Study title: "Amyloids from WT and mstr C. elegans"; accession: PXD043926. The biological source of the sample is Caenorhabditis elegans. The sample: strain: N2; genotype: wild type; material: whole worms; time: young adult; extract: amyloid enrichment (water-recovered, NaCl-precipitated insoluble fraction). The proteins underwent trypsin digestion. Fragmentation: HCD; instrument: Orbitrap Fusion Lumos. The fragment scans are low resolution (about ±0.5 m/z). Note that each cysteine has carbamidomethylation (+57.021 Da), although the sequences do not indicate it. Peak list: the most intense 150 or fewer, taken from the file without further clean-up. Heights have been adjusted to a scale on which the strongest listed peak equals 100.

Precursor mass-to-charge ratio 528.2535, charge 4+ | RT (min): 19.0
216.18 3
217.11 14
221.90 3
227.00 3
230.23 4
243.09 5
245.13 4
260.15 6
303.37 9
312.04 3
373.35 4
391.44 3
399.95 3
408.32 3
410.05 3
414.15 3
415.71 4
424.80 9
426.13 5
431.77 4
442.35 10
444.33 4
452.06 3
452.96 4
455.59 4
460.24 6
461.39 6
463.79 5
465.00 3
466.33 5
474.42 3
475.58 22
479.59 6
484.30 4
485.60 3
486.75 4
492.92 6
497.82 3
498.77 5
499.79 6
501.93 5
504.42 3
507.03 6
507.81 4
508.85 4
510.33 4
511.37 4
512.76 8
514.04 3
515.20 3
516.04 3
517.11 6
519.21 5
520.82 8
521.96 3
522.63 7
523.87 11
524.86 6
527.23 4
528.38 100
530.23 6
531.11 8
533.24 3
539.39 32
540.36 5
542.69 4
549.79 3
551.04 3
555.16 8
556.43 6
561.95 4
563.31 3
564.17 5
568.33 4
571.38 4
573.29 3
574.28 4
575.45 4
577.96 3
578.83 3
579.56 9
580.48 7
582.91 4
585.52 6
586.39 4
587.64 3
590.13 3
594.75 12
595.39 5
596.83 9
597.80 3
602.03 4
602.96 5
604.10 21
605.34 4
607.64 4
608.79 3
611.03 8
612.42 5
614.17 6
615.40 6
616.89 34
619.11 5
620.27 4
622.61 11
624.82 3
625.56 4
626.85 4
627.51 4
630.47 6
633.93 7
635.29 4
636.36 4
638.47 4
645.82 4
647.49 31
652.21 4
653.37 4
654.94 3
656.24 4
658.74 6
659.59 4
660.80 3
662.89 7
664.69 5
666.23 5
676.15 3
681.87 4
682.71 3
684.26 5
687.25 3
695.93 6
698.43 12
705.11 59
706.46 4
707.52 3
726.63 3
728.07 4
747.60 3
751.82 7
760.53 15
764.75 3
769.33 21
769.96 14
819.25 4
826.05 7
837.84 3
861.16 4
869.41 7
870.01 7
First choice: LMQSLEDSEQTMEREKR [firm]
PTMs: none
Molecular formula: C84H144N26O33S2
Calculated monoisotopic mass: 2108.9831 Da
Intensity explained: 23%
From protein: Myosin-2 (myo-2, P12845)
Position in protein: 1043-1059
Organism: Caenorhabditis elegans
Annotated peaks:
- 303.37: y(2)
- 475.58: y(7) 2+
- 539.39: y(8) 2+
- 604.10: y(9) 2+
- 647.49: y(10) 2+
- 705.11: y(11) 2+
- 769.33: y(12) 2+
- 826.05: y(13) 2+
- 869.41: y(14) 2+
- 245.13: b(2)
- 460.24: b(4)
- 573.29: b(5)
- 523.87: parent-H2O 4+